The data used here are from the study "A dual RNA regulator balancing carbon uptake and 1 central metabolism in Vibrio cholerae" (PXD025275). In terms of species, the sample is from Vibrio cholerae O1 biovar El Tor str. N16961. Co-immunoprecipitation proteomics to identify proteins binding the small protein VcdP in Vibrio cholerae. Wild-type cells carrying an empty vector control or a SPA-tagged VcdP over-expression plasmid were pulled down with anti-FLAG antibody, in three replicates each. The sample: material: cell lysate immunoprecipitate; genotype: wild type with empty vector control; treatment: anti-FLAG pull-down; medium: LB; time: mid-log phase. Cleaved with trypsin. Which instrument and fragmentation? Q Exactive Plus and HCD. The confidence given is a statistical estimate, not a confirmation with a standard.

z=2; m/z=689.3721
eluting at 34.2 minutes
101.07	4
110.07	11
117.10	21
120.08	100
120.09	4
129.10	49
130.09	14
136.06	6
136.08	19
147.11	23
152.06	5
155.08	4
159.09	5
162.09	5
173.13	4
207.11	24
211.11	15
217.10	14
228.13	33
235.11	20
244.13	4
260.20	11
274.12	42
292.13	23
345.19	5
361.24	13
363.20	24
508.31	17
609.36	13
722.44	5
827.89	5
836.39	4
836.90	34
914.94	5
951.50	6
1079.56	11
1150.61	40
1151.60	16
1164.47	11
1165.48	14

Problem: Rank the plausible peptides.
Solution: VQAGANDITFTLK - 99%

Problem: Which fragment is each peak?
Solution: 147.11 [y1], 260.20 [y2], 361.24 [y3], 508.31 [y4], 609.36 [y5], 722.44 [y6], 951.50 [y8], 1079.56 [y10], 1150.61 [y11], 228.13 [b2], 129.10 [y1-H2O], 130.09 [y1-NH3], 211.11 [b2-NH3], 101.07 [immonium Q], 120.08 [immonium F]